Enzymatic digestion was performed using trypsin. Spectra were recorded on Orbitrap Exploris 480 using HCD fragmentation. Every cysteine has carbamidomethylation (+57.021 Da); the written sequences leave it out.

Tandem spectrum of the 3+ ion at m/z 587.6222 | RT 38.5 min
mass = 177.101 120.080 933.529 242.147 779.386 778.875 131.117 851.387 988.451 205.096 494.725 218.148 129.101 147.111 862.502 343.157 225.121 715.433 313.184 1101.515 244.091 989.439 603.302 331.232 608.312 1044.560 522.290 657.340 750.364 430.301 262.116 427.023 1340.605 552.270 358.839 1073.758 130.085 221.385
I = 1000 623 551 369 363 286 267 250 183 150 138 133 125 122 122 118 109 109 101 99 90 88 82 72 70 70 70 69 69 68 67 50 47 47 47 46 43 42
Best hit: GFGGEVLLHGANFDEAK
Estimated confidence: almost certain, 99%
Next best: none
PTMs: none
Elemental formula: C79H117N21O25
Theoretical neutral mass: 1759.8529 Da
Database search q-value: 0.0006
Neutral mass: 1759.845 Da
Peak annotations: 177.101 [a2], 120.080 [F immonium], 778.875 [y15²⁺], 851.387 [y8], 988.451 [y9], 205.096 [b2], 494.725 [y9²⁺], 218.148 [y2], 129.101 [y1-H2O], 147.111 [y1], 343.157 [internal GGEV], 1101.515 [y10], 244.091 [internal GGE], 657.340 [y12²⁺], 750.364 [y14²⁺], 262.116 [b3], 130.085 [y1-NH3]
Another precursor seems to contribute: LQAFEGVVIAK/2 at m/z 587.84, with 242.147 [b2], 313.184 [b3], 331.232 [y3], 430.301 [y4], 715.433 [y7], 933.529 [y9]